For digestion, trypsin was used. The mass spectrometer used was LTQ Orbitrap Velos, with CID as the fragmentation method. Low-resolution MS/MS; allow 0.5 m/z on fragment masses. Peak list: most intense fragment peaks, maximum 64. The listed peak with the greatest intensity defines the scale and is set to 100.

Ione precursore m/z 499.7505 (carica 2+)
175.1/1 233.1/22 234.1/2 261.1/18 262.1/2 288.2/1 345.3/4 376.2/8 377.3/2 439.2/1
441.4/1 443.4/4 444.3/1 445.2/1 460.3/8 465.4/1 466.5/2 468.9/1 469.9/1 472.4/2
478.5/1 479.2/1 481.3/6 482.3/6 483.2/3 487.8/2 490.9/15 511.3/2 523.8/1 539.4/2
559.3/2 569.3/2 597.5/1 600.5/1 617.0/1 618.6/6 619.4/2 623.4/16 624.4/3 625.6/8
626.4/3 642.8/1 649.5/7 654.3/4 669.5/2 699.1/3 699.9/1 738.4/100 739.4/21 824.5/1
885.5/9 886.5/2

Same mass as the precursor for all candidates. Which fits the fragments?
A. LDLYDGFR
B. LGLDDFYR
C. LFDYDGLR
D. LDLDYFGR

LFDYDGLR, option C. b and y ion matches: 4 for A, 5 for B, 13 for C and 4 for D.

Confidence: 0.99
Fragment assignments: 738.4 [y6] | 233.1 [a2] | 739.4 [y6 13C] | 261.1 [b2] | 623.4 [y5] | 490.9 [parent-H2O^2] | 885.5 [y7] | 460.3 [y4] | 376.2 [b3] | 345.3 [y3] | 654.3 [b5] | 624.4 [y5 13C] | 886.5 [y7 13C] | 511.3 [a4] | 377.3 [b3 13C]